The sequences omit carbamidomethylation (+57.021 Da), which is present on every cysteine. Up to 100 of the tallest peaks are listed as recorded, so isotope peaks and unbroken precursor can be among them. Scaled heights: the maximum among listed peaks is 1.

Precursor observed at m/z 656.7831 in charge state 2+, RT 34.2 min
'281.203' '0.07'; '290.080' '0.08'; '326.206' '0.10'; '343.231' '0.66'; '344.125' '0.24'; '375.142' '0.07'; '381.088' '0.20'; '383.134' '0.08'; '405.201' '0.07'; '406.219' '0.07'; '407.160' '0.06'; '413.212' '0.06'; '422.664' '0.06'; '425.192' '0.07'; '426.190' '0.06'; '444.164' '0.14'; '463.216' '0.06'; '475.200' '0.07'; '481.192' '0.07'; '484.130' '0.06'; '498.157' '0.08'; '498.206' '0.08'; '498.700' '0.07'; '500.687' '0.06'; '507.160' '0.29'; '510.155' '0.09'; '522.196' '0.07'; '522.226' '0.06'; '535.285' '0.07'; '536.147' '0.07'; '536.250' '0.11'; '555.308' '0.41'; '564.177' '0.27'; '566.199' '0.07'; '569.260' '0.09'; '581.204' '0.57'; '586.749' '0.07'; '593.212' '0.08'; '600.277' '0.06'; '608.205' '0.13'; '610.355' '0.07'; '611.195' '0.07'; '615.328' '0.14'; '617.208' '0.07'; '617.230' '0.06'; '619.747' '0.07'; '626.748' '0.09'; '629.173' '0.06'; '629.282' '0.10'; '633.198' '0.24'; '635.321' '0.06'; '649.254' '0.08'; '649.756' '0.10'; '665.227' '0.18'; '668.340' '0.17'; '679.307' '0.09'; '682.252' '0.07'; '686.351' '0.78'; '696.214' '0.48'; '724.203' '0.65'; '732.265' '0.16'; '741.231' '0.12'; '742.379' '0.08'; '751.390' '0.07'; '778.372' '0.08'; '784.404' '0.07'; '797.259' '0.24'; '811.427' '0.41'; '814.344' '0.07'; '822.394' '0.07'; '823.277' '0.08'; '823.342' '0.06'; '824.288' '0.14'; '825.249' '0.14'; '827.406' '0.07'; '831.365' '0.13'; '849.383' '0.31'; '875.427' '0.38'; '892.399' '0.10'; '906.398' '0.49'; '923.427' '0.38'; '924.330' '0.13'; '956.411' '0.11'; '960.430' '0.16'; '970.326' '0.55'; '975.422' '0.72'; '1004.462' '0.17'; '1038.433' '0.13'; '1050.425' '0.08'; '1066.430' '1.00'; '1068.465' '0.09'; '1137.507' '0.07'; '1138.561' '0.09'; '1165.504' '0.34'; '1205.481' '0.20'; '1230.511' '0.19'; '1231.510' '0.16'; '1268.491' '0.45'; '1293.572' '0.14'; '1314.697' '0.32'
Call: KITPDM(ox)M(ox)GCVE
Estimated probability: 0.99
Modifications: oxidation on M6 and oxidation on M7 | Theoretical neutral mass: 1311.5509 Da | Cleavages seen: 6 of 10 | Neutral mass: 1311.552 Da | Order taken from the database: K1-T3, P4-D5
Peak annotations:
- b9+, 1066.430
- b3+, 343.231
- internal-PDM(ox)M(ox)GC, 724.203
- y8+, 970.326
- b8+, 906.398
- b5+, 555.308
- b10+, 1165.504
- b7+, 849.383
- internal-PDM(ox)M(ox)G, 564.177
- b7-H2O+, 831.365
- a9+, 1038.433
- b3-NH3+, 326.206
- y5-H2O+, 593.212
- b7++, 425.192
- a10+, 1137.507
- y3+, 407.160

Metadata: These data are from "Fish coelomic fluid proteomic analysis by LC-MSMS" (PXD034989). enzyme=trypsin. For these measurements the instrument was timsTOF Pro.